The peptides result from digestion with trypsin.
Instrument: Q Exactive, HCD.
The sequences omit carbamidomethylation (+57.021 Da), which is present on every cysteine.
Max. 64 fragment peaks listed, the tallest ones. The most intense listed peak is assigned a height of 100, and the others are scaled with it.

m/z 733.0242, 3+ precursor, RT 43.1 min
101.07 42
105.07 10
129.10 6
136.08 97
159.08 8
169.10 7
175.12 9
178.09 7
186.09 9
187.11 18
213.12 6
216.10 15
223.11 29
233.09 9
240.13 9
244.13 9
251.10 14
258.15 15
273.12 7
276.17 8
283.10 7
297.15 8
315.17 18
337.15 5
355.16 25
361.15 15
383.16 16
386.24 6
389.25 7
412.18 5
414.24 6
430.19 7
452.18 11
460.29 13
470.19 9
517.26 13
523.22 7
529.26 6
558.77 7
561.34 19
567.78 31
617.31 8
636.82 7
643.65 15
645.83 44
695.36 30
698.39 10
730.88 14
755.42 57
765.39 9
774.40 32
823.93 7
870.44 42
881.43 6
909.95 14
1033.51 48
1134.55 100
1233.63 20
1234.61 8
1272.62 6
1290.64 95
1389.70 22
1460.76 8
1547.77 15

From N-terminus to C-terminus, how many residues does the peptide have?
21 amino acid residues.

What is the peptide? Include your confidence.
{"YSQGN[+0.9840]VSAVGVTYDGHTALTR": "98%"}

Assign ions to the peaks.
101.07 imm(Q), 136.08 imm(Y), 159.08 internal SA, 169.10 internal VS-H2O, 175.12 y1, 186.09 internal QG, 187.11 internal VS, 216.10 internal SQ, 223.11 a2, 233.09 b2-H2O, 240.13 internal VSA-H2O, 251.10 b2, 258.15 internal VSA, 273.12 internal SQG, 276.17 y2, 315.17 internal SAVG, 361.15 b3-H2O, 389.25 y3, 460.29 y4, 517.26 y9^2+, 558.77 y10-H2O^2+, 561.34 y5, 567.78 y10^2+, 617.31 y11^2+, 636.82 y12-H2O^2+, 645.83 y12^2+, 695.36 y13^2+, 698.39 y6, 730.88 y14^2+, 755.42 y7, 765.39 y15-H2O^2+, 774.40 y15^2+, 823.93 y16^2+, 870.44 y8, 881.43 y17^2+, 909.95 y18^2+, 1033.51 y9, 1134.55 y10, 1233.63 y11, 1272.62 y12-H2O, 1290.64 y12, 1389.70 y13, 1460.76 y14, 1547.77 y15

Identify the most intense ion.
m/z 1134.55 is identified as y10, representing the last 10 residues (TYDGHTALTR), charge 1+.

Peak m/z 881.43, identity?
At m/z 881.43 the ion is y17^2+, which denotes the last 17 residues (NVSAVGVTYDGHTALTR), charge 2+.

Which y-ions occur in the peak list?
y1, y2, y3, y4, y5, y6, y7, y8, y9, y10, y11, y12, y13, y14, y15, y16, y17 and y18.